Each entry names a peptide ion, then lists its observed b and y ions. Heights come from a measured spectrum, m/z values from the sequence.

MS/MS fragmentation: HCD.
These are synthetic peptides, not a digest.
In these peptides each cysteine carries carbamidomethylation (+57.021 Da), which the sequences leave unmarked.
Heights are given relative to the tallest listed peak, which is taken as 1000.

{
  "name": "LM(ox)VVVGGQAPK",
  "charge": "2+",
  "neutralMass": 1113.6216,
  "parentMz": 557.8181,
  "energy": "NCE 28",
  "ions": [[1001.545, 40, "y10"], [871.471, 20, "b9"], [854.509, 1000, "y9"], [755.441, 590, "y8"], [656.373, 630, "y7"], [558.332, 150, "b5"], [557.304, 500, "y6"], [501.276, 100, "y10 2+"], [500.283, 50, "y5"], [459.264, 180, "b4"], [360.195, 420, "b3"], [315.203, 60, "y3"], [261.127, 690, "b2"], [244.166, 150, "y2"]]
}

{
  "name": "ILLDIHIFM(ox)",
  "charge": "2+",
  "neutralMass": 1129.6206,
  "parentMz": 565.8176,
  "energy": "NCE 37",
  "ions": [[1017.544, 195, "y8"], [904.460, 537, "y7"], [818.513, 24, "b7"], [791.376, 342, "y6"], [705.429, 439, "b6"], [676.349, 463, "y5"], [568.370, 24, "b5"], [563.265, 610, "y4"], [455.286, 122, "b4"], [426.206, 195, "y3"], [313.122, 366, "y2"], [227.175, 1000, "b2"], [166.053, 390, "y1"]]
}

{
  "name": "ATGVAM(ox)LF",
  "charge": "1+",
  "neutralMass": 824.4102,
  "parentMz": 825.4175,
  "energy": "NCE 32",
  "ions": [[660.339, 494, "b7"], [547.254, 809, "b6"], [497.243, 337, "y4"], [426.206, 1000, "y3"], [400.219, 697, "b5"], [329.182, 652, "b4"], [279.170, 427, "y2"], [230.114, 202, "b3"], [166.086, 405, "y1"]]
}

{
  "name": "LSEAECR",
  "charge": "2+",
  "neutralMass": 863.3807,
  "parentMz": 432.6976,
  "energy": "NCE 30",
  "ions": [[751.304, 1000, "y6"], [664.272, 690, "y5"], [535.229, 460, "y4"], [464.192, 130, "y3"], [376.156, 10, "y6 2+"], [335.150, 220, "y2"], [201.123, 180, "b2"], [175.119, 120, "y1"]]
}

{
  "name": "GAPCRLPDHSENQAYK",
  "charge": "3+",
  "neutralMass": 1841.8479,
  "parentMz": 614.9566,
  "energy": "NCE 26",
  "ions": [[976.448, 41, "y8"], [867.414, 102, "b8"], [857.902, 1000, "y14 2+"], [848.878, 184, "b15 2+"], [839.389, 184, "y7"], [809.376, 41, "y13 2+"], [767.347, 224, "b14 2+"], [752.357, 41, "y6"], [731.828, 41, "b13 2+"], [729.360, 20, "y12 2+"], [623.315, 20, "y5"], [594.768, 41, "y10 2+"], [546.256, 41, "b10 2+"], [542.250, 20, "b5"], [502.740, 163, "b9 2+"], [488.728, 245, "y8 2+"], [310.176, 41, "y2"], [147.113, 102, "y1"], [129.066, 143, "b2"]]
}

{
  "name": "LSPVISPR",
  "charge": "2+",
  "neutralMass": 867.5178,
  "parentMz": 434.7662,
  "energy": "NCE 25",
  "ions": [[755.441, 10, "y7"], [668.409, 170, "y6"], [571.356, 60, "y5"], [472.288, 230, "y4"], [378.224, 40, "y7 2+"], [359.204, 50, "y3"], [334.708, 1000, "y6 2+"], [201.123, 60, "b2"]]
}

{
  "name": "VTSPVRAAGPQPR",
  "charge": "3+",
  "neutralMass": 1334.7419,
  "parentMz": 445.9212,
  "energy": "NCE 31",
  "ions": [[696.379, 40, "y7"], [625.342, 20, "y6"], [618.844, 720, "y12 2+"], [568.320, 1000, "y11 2+"], [554.305, 40, "y5"], [524.804, 320, "y10 2+"], [497.283, 20, "y4"], [476.278, 50, "y9 2+"], [272.172, 40, "y2"], [249.145, 10, "y4 2+"], [201.123, 130, "b2"], [175.119, 50, "y1"]]
}

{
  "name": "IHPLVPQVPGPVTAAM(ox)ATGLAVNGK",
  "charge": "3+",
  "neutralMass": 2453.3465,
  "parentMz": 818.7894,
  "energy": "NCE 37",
  "ions": [[1570.826, 30, "y17"], [1234.731, 10, "b12"], [1220.630, 80, "y13"], [1154.628, 30, "b24 2+"], [1119.583, 50, "y12"], [1048.546, 110, "y11"], [1038.609, 80, "b10"], [1019.561, 40, "b21 2+"], [977.508, 90, "y10"], [884.535, 410, "b8"], [830.473, 230, "y9"], [785.917, 50, "y17 2+"], [785.467, 250, "b7"], [759.436, 260, "y8"], [739.430, 20, "b15 2+"], [708.879, 10, "y15 2+"], [668.393, 40, "b13 2+"], [660.353, 30, "y14 2+"], [658.388, 280, "y7"], [657.408, 50, "b6"], [601.367, 80, "y6"], [560.355, 850, "b5"], [491.298, 10, "b9 2+"], [488.283, 290, "y5"], [461.287, 280, "b4"], [442.771, 20, "b8 2+"], [417.246, 250, "y4"], [393.237, 30, "b7 2+"], [348.203, 110, "b3"], [318.177, 500, "y3"], [251.150, 1000, "b2"], [204.134, 230, "y2"], [147.113, 100, "y1"]]
}

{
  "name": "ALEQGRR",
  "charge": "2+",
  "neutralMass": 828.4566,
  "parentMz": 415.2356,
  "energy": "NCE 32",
  "ions": [[655.352, 133, "b6"], [645.343, 333, "y5"], [516.300, 67, "y4"], [388.242, 133, "y3"], [379.717, 467, "y6 2+"], [323.175, 333, "y5 2+"], [314.171, 267, "b3"], [258.654, 600, "y4 2+"], [185.128, 1000, "b2"], [175.119, 1000, "y1"]]
}

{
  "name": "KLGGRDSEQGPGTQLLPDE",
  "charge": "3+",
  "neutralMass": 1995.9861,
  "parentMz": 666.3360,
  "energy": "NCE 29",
  "ions": [[1028.512, 20, "b10"], [971.490, 30, "b9"], [934.953, 20, "y18 2+"], [843.432, 20, "b8"], [819.434, 430, "b16 2+"], [762.892, 390, "b15 2+"], [706.350, 260, "b14 2+"], [627.357, 10, "b6"], [591.797, 20, "b12 2+"], [514.760, 10, "b10 2+"], [473.224, 50, "y4"], [360.140, 1000, "y3"], [263.087, 110, "y2"], [242.186, 20, "b2"], [148.060, 110, "y1"]]
}

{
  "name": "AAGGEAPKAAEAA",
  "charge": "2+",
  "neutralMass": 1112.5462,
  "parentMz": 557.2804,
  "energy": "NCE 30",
  "ions": [[1024.506, 90, "b12"], [971.479, 660, "y11"], [953.469, 590, "b11"], [914.458, 210, "y10"], [857.436, 130, "y9"], [753.389, 60, "b9"], [728.394, 490, "y8"], [682.352, 50, "b8"], [657.357, 1000, "y7"], [512.757, 100, "b12 2+"], [477.238, 280, "b11 2+"], [457.204, 250, "b6"], [386.167, 300, "b5"], [257.124, 150, "b4"], [200.103, 170, "b3"], [161.092, 520, "y2"], [143.081, 750, "b2"]]
}